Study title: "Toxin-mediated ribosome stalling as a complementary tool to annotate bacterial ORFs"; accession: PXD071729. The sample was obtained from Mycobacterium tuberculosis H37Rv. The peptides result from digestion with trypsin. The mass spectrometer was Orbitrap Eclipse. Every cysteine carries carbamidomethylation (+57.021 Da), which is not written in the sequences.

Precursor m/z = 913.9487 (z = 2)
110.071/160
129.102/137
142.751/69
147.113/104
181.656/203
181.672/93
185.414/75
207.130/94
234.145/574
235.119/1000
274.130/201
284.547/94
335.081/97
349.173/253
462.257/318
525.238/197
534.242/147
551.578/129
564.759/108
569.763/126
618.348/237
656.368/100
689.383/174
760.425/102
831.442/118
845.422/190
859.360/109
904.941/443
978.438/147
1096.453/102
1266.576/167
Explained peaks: 235.119: b2 | 234.145: y2 | 904.941: p-H2O²⁺ | 462.257: y4 | 349.173: y3 | 618.348: y6 | 274.130: b3-H2O | 525.238: b11-H2O²⁺ | 845.422: y18²⁺ | 689.383: y7 | 1266.576: b14 | 110.071: H immonium | 978.438: b10-H2O | 534.242: b11²⁺ | 129.102: y1-H2O | 569.763: b12²⁺ | 147.113: y1 | 760.425: y8
Best hit: HPGGTTTQTDAAAGVLDSK, 0.99
PTMs: none
Mass error: +1.2 ppm
Backbone bonds with an ion: 10 of 18
Species: Mycobacterium tuberculosis
Measured neutral mass: 1825.883 Da
Residues the ladder does not order: G3-A11